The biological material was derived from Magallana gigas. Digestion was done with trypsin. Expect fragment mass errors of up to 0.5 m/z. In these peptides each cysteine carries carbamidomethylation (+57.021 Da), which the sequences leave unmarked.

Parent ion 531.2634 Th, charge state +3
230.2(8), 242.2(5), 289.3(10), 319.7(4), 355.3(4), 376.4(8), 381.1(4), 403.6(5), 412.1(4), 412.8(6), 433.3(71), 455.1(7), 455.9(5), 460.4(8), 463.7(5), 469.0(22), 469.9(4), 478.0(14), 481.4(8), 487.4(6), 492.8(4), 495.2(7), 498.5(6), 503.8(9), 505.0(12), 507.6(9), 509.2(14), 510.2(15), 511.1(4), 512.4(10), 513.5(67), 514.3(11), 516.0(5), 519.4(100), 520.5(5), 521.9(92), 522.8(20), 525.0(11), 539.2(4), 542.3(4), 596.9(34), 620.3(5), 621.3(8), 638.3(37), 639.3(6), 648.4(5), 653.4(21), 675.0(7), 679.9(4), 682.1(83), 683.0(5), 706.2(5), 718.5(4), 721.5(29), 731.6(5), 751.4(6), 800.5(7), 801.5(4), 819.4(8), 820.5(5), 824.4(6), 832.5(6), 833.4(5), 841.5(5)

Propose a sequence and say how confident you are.
DNGIRPSTIEQM[+15.9949]SK
Confidence: very high, 99%

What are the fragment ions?
230.2 (b(2)); 376.4 (y(6)^2+); 381.1 (y(3)); 478.0 (b(9)^2+); 509.2 (y(4)); 542.3 (b(10)^2+); 596.9 (y(10)^2+); 638.3 (y(5)); 639.3 (y(5) isotope); 653.4 (b(6) or y(11)^2+); 679.9 (b(12)^2+); 682.1 (y(12)^2+); 751.4 (y(6)); 841.5 (b(8))